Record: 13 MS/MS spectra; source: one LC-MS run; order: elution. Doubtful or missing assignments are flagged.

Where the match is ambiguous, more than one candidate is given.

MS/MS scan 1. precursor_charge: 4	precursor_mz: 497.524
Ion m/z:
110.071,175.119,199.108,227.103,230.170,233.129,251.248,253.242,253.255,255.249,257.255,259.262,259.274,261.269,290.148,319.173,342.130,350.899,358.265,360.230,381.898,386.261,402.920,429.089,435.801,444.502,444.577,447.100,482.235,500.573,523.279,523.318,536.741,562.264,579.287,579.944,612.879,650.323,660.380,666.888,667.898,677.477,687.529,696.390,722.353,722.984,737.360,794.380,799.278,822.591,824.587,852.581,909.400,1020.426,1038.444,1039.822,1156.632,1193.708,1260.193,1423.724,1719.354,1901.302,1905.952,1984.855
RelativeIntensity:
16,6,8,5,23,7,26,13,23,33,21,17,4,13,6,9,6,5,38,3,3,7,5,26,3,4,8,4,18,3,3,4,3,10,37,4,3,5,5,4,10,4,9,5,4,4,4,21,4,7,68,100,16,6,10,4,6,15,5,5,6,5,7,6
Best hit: K[TMT6plex]K[TMT6plex]HPEDGSAPYGSR
Confidence: 75%
Not ruled out: [TMT6plex]-KK[TMT6plex]HPEDGSAPYGSR (prob. 25%)
Annotation under the best match: 110.071 [imm H]; 175.119 [y(1)]; 199.108 [PE-28 internal]; 227.103 [PE internal]; 230.170 [whole tag]; 290.148 [y(5)(2+)]; 319.173 [y(3)]; 342.130 [PED internal]; 358.265 [b(2)(2+)]; 360.230 [b(5)(3+)]; 482.235 [y(4)]; 562.264 [y(5)-17]; 579.287 [y(5)]; 650.323 [y(6)]; 660.380 [b(8)-18(2+)]; 687.529 [a(2)]; 696.390 [b(9)-17(2+)]; 737.360 [y(7)]; 794.380 [y(8)]; 824.587 [a(3)]; 852.581 [b(3)]; 909.400 [y(9)]; 1020.426 [y(10)-18]; 1038.444 [y(10)]; 1193.708 [b(6)]

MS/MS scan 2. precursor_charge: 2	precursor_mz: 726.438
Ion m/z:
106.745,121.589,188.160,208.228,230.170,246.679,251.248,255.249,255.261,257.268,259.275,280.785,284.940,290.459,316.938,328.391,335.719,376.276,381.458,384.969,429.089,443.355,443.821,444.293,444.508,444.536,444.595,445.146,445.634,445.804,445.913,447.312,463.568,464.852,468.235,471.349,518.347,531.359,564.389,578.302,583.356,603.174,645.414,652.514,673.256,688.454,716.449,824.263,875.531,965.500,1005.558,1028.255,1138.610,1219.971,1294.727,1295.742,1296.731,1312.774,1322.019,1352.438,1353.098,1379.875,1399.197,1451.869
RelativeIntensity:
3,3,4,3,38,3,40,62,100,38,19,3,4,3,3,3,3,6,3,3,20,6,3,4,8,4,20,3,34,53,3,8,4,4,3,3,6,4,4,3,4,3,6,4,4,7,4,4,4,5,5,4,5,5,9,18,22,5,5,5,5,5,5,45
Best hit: [TMT6plex]-KLSSAMSAAK[TMT6plex]
Confidence: 40%
Not ruled out: K[TMT6plex]LSSAMSAAK[TMT6plex] (prob. 35%)
Annotation under the best match: 230.170 [whole tag]; 376.276 [y(1)]; 443.355 [a(2)]; 447.312 [y(2)]; 471.349 [b(2)]; 518.347 [y(3)]; 645.414 [b(4)]; 688.454 [a(5)]; 716.449 [b(5)]; 1005.558 [b(8)]; 1451.869 [precursor]

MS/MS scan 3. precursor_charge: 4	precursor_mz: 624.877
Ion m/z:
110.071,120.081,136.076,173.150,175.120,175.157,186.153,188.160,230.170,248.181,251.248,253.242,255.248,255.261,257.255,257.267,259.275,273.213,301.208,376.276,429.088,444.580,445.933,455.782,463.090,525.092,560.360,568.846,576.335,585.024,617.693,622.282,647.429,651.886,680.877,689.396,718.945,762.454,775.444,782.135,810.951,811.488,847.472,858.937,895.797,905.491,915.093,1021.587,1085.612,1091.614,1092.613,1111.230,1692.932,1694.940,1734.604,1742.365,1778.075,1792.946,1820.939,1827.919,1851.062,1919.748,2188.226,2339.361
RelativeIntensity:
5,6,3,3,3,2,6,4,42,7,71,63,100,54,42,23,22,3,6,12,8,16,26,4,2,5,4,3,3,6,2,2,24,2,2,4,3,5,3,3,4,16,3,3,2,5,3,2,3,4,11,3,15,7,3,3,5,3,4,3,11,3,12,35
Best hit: [TMT6plex]-AFQTLDK[TMT6plex]DK[TMT6plex]N[Deamidated]GTIK[TMT6plex]
Confidence: 90%
Elemental formula: C101[13C]16H194N22[15N]4O32 | Bonds covered: 7 of 13
Annotation: 120.081 [imm F]; 230.170 [whole tag]; 273.213 [a(1)]; 301.208 [b(1)]; 376.276 [y(1)]; 560.360 [y(6)(2+)]; 576.335 [b(3)]; 647.429 [y(4)]; 680.877 [b(8)-17(2+)]; 689.396 [b(8)(2+)]; 762.454 [y(5)]; 905.491 [b(6)]

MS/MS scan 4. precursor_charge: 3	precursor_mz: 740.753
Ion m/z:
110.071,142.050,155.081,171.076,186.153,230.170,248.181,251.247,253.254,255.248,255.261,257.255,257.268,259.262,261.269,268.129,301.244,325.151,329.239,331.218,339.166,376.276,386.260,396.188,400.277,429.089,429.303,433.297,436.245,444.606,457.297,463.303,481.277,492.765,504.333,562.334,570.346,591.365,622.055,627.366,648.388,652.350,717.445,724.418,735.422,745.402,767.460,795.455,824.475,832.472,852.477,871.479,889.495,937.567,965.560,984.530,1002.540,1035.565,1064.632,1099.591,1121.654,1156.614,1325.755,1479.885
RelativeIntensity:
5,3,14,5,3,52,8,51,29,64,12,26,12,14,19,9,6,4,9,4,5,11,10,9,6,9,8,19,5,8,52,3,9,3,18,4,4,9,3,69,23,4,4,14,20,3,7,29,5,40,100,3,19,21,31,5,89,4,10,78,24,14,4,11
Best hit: [TMT6plex]-VGAP[Oxidation]GPAGIVGPP[Oxidation]GPSGSAGK[TMT6plex]
Confidence: 75%
Annotation: 155.081 [GP internal]; 171.076 [P[Oxidation]G internal]; 230.170 [whole tag]; 268.129 [P[Oxidation]GP internal]; 301.244 [a(1)]; 325.151 [GPP[Oxidation]G internal]; 329.239 [b(1)]; 339.166 [AP[Oxidation]GP internal]; 376.276 [y(1)]; 386.260 [b(2)]; 396.188 [P[Oxidation]GPAG internal]; 429.303 [a(3)]; 433.297 [y(2)]; 436.245 [y(8)-18(2+)]; 457.297 [b(3)]; 492.765 [y(9)-18(2+)]; 504.333 [y(3)]; 570.346 [b(4)]; 591.365 [y(4)]; 627.366 [b(5)]; 648.388 [y(5)]; 724.418 [b(6)]; 735.422 [y(6)]; 767.460 [a(7)]; 795.455 [b(7)]; 832.472 [y(7)]; 852.477 [b(8)]; 871.479 [y(8)-18]; 889.495 [y(8)]; 937.567 [a(9)]; 965.560 [b(9)]; 984.530 [y(9)-18]; 1002.540 [y(9)]; 1064.632 [b(10)]; 1099.591 [y(10)]; 1121.654 [b(11)]; 1156.614 [y(11)]

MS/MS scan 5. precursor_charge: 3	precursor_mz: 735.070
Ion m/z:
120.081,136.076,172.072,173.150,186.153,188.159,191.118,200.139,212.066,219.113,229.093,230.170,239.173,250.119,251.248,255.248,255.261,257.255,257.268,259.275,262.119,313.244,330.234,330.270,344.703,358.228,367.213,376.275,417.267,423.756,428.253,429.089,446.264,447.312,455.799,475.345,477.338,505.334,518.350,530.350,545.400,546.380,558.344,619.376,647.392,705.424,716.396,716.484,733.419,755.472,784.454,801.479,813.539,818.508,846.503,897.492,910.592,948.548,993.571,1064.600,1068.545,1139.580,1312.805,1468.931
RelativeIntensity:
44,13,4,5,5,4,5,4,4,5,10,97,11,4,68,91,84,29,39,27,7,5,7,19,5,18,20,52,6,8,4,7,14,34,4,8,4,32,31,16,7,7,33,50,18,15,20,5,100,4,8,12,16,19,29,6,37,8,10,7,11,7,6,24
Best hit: K[TMT6plex]FNNLFAAGNYSEAAK[TMT6plex]
Confidence: 98%
Elemental formula: C95[13C]8H157N23[15N]2O28 | Bonds covered: 12 of 15
Annotation: 120.081 [imm F]; 136.076 [imm Y]; 230.170 [whole tag]; 330.270 [a(1)]; 367.213 [b(4)(2+)]; 376.275 [y(1)]; 423.756 [b(5)(2+)]; 447.312 [y(2)]; 477.338 [a(2)]; 505.334 [b(2)]; 518.350 [y(3)]; 619.376 [b(3)]; 647.392 [y(4)]; 705.424 [a(4)]; 716.396 [b(4)-17]; 733.419 [b(4)]; 818.508 [a(5)]; 846.503 [b(5)]; 897.492 [y(6)]; 993.571 [b(6)]; 1064.600 [b(7)]; 1068.545 [y(8)]; 1139.580 [y(9)]

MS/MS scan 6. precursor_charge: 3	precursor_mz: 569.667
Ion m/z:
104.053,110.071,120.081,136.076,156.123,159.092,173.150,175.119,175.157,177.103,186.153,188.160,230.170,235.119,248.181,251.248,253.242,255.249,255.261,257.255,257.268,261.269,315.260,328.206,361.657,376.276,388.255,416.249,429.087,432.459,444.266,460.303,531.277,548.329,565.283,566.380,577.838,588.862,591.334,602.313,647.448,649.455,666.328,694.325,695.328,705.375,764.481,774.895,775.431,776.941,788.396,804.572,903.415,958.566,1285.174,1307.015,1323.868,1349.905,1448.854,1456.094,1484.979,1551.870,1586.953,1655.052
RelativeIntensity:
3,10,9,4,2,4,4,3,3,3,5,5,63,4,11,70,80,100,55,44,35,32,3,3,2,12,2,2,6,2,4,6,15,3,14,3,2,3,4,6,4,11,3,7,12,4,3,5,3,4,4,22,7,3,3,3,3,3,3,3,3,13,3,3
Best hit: [TMT6plex]-WDAWN[Deamidated]AK[TMT6plex]K[TMT6plex]
Confidence: 85%
Elemental formula: C72[13C]12H126N15[15N]3O19 | Bonds covered: 6 of 7
Annotation: 159.092 [imm W]; 230.170 [whole tag]; 376.276 [y(1)]; 388.255 [a(1)]; 416.249 [b(1)]; 460.303 [y(4)(2+)]; 531.277 [b(2)]; 588.862 [y(6)(2+)]; 602.313 [b(3)]; 788.396 [b(4)]; 804.572 [y(3)]; 903.415 [b(5)]

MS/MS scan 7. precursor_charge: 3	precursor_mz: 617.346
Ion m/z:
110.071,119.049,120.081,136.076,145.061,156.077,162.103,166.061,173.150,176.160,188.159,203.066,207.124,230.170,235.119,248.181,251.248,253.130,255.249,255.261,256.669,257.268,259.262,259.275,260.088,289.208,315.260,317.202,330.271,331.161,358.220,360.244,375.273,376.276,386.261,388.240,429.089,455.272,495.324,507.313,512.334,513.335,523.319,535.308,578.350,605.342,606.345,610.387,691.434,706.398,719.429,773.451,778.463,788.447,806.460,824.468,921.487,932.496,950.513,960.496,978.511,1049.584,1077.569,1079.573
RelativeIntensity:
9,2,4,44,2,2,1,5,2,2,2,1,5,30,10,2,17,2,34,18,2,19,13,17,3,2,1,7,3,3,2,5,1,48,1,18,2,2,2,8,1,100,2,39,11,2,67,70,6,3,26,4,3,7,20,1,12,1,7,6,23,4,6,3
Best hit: [TMT6plex]-SAFALSN[Deamidated]GVYPHK[TMT6plex]
Confidence: 99%
Elemental formula: C80[13C]8H134N18[15N]2O23 | Bonds covered: 12 of 12
Annotation: 110.071 [imm H]; 120.081 [imm F]; 136.076 [imm Y]; 203.066 [SN[Deamidated] internal]; 207.124 [PH-28 internal]; 230.170 [whole tag]; 235.119 [PH internal]; 260.088 [SN[Deamidated]G internal]; 289.208 [a(1)]; 317.202 [b(1)]; 360.244 [a(2)]; 376.276 [y(1)]; 388.240 [b(2)]; 495.324 [y(2)-18]; 507.313 [a(3)]; 513.335 [y(2)]; 535.308 [b(3)]; 578.350 [a(4)]; 606.345 [b(4)]; 610.387 [y(3)]; 691.434 [a(5)]; 719.429 [b(5)]; 773.451 [y(4)]; 778.463 [a(6)]; 788.447 [b(6)-18]; 806.460 [b(6)]; 921.487 [b(7)]; 950.513 [a(8)]; 960.496 [b(8)-18]; 978.511 [b(8)]; 1049.584 [a(9)]; 1077.569 [b(9)]

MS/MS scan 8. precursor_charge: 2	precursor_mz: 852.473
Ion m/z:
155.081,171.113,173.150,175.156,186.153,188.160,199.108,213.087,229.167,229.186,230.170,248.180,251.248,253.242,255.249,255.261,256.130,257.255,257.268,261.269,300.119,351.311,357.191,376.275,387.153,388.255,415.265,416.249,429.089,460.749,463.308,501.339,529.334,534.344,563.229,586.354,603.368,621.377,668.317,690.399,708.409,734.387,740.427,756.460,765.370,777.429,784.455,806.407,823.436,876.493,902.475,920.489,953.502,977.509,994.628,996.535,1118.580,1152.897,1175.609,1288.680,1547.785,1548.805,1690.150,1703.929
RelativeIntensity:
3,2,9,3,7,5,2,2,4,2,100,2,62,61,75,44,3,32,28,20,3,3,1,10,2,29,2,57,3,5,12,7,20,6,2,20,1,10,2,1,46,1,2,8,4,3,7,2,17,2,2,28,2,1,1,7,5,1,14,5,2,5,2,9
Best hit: [TMT6plex]-WLGPTPN[Deamidated]SSASK[TMT6plex]
Confidence: 99%
Elemental formula: C71[13C]8H124N16[15N]2O23 | Bonds covered: 10 of 11
Annotation: 230.170 [whole tag]; 256.130 [GPT internal]; 300.119 [PN[Deamidated]S internal]; 376.275 [y(1)]; 387.153 [PN[Deamidated]SS internal]; 388.255 [a(1)]; 416.249 [b(1)]; 460.749 [y(7)(2+)]; 463.308 [y(2)]; 501.339 [a(2)]; 529.334 [b(2)]; 534.344 [y(3)]; 586.354 [b(3)]; 603.368 [y(4)-18]; 621.377 [y(4)]; 690.399 [y(5)-18]; 708.409 [y(5)]; 756.460 [a(5)]; 784.455 [b(5)]; 806.407 [y(6)-17]; 823.436 [y(6)]; 902.475 [y(7)-18]; 920.489 [y(7)]; 996.535 [b(7)]; 1118.580 [y(9)]; 1175.609 [y(10)]; 1703.929 [precursor]

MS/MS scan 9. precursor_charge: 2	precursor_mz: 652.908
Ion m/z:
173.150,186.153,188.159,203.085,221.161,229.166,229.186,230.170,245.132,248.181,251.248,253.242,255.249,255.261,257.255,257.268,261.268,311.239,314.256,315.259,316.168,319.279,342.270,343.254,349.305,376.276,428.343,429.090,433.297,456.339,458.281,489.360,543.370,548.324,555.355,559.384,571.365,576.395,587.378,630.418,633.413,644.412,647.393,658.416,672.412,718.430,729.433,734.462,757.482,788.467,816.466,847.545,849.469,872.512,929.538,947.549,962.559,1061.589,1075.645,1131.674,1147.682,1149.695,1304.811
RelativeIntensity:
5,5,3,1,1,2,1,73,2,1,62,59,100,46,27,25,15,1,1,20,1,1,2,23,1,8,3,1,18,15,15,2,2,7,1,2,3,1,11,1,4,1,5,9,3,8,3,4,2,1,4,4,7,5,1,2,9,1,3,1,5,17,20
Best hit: [TMT6plex]-ILMAVN[Deamidated]GK[TMT6plex]
Confidence: 99%
Elemental formula: C53[13C]8H107N11[15N]2O15S | Bonds covered: 7 of 7
Annotation: 230.170 [whole tag]; 315.259 [a(1)]; 316.168 [LMA internal]; 343.254 [b(1)]; 376.276 [y(1)]; 428.343 [a(2)]; 433.297 [y(2)]; 456.339 [b(2)]; 548.324 [y(3)]; 559.384 [a(3)]; 587.378 [b(3)]; 630.418 [a(4)]; 647.393 [y(4)]; 658.416 [b(4)]; 718.430 [y(5)]; 757.482 [b(5)]; 849.469 [y(6)]; 872.512 [b(6)]; 929.538 [b(7)]; 962.559 [y(7)]

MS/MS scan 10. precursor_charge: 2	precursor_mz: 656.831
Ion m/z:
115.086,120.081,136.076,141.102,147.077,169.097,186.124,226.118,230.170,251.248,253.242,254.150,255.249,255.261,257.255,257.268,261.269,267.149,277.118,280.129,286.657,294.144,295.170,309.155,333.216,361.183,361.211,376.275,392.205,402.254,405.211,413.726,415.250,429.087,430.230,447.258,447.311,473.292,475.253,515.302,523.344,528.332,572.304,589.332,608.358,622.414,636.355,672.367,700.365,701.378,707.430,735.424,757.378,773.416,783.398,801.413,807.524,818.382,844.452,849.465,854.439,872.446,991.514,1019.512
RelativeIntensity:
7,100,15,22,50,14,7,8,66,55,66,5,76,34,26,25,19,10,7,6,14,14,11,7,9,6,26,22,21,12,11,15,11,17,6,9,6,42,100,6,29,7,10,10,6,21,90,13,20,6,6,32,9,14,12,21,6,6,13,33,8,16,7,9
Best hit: [TMT6plex]-MNPQTAFFQ
Confidence: 99%
Elemental formula: C57[13C]4H90N13[15N]O16S | Bonds covered: 8 of 8
Annotation: 120.081 [imm F]; 147.077 [y(1)]; 230.170 [whole tag]; 277.118 [y(2)-17]; 294.144 [y(2)]; 333.216 [a(1)]; 361.211 [b(1)]; 447.258 [a(2)]; 475.253 [b(2)]; 572.304 [b(3)]; 672.367 [a(4)]; 700.365 [b(4)]; 773.416 [a(5)]; 783.398 [b(5)-18]; 801.413 [b(5)]; 844.452 [a(6)]; 854.439 [b(6)-18]; 872.446 [b(6)]; 1019.512 [b(7)]

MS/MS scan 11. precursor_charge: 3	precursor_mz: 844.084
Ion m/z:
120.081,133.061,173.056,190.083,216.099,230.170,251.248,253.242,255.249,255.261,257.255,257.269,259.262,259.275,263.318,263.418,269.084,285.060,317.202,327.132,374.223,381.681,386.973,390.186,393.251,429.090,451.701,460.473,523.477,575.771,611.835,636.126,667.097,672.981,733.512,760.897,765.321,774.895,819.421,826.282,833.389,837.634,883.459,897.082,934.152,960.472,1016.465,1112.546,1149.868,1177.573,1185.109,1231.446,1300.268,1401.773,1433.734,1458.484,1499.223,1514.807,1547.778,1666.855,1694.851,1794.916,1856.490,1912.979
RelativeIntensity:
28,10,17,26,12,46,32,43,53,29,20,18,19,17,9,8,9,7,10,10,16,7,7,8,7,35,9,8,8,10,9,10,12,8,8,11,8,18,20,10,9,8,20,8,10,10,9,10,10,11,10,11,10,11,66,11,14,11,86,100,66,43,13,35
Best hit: [TMT6plex]-SGPYGQVFRPDNFVFGQSGAGN
Confidence: 90%
Elemental formula: C111[13C]4H165N30[15N]O34 | Bonds covered: 8 of 21
Annotation: 120.081 [imm F]; 133.061 [y(1)]; 173.056 [y(2)-17]; 190.083 [y(2)]; 216.099 [SGA internal]; 230.170 [whole tag]; 317.202 [b(1)]; 327.132 [PDN internal]; 374.223 [b(2)]; 819.421 [b(6)]; 1433.734 [b(11)]; 1547.778 [b(12)]; 1666.855 [a(13)]; 1694.851 [b(13)]

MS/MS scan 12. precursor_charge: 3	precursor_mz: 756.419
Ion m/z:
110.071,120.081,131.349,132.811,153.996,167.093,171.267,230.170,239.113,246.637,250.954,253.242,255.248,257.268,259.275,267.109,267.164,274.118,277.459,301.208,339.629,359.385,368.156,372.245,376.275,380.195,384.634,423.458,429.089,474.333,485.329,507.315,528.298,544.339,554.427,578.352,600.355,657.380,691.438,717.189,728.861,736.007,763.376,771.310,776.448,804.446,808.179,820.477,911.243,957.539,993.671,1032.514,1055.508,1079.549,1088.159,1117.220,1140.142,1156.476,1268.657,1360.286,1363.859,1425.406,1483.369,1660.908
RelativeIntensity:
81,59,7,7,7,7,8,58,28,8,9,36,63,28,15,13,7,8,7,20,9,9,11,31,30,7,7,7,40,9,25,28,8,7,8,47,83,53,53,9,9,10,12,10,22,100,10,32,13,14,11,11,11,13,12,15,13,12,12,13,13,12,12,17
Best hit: [TMT6plex]-AALN[Deamidated]GFFGSLTHELAMK[TMT6plex] at M+1
Confidence: 90%
Elemental formula: C98[13C]8H166N22[15N]2O28S | Bonds covered: 12 of 16
Annotation: 110.071 [imm H]; 120.081 [imm F]; 230.170 [whole tag]; 239.113 [TH internal]; 267.109 [HE internal]; 301.208 [b(1)]; 368.156 [THE internal]; 372.245 [b(2)]; 376.275 [y(1)]; 380.195 [HEL internal]; 485.329 [b(3)]; 507.315 [y(2)]; 578.352 [y(3)]; 600.355 [b(4)]; 657.380 [b(5)]; 691.438 [y(4)]; 776.448 [a(6)]; 804.446 [b(6)]; 820.477 [y(5)]; 957.539 [y(6)]

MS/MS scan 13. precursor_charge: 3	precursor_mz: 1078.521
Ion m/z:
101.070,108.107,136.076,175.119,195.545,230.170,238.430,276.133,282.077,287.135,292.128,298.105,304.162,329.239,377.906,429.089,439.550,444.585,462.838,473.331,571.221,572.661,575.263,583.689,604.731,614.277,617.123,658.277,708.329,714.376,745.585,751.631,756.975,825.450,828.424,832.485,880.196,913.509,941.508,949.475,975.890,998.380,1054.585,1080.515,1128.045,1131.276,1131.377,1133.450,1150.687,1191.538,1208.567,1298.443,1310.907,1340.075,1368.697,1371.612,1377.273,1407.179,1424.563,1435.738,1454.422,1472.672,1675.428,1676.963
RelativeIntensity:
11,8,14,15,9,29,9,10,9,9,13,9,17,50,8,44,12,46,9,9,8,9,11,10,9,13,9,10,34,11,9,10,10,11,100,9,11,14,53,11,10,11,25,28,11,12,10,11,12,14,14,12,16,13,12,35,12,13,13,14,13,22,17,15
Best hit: [TMT6plex]-VPC[Carbamidomethyl]QNIIGQEGMGFTYQMLQFQEER at M+1
Confidence: 99%
Elemental formula: C138[13C]4H219N36[15N]O43S3 | Bonds covered: 14 of 24
Annotation: 101.070 [imm Q]; 136.076 [imm Y]; 175.119 [y(1)]; 230.170 [whole tag]; 276.133 [QF internal]; 287.135 [y(2)-17]; 292.128 [YQ internal]; 304.162 [y(2)]; 329.239 [b(1)]; 708.329 [y(5)]; 714.376 [b(4)]; 828.424 [b(5)]; 913.509 [a(6)]; 941.508 [b(6)]; 949.475 [y(7)]; 1054.585 [b(7)]; 1080.515 [y(8)]; 1191.538 [y(9)-17]; 1208.567 [y(9)]; 1368.697 [b(10)]; 1371.612 [y(10)]; 1472.672 [y(11)]

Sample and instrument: In terms of species, the sample is from Cyprinodon variegatus. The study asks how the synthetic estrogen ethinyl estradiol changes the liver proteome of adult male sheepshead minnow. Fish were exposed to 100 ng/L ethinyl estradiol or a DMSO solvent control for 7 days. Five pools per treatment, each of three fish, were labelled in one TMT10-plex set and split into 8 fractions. Experimental condition: run type: fraction series; material: liver; sex: male; TMT mix: 5 ethinyl estradiol 100 ng/L pools and 5 solvent control (DMSO) pools; time: 7 days exposure. Protease for the digest: trypsin. Analysis was carried out on LTQ Orbitrap Elite.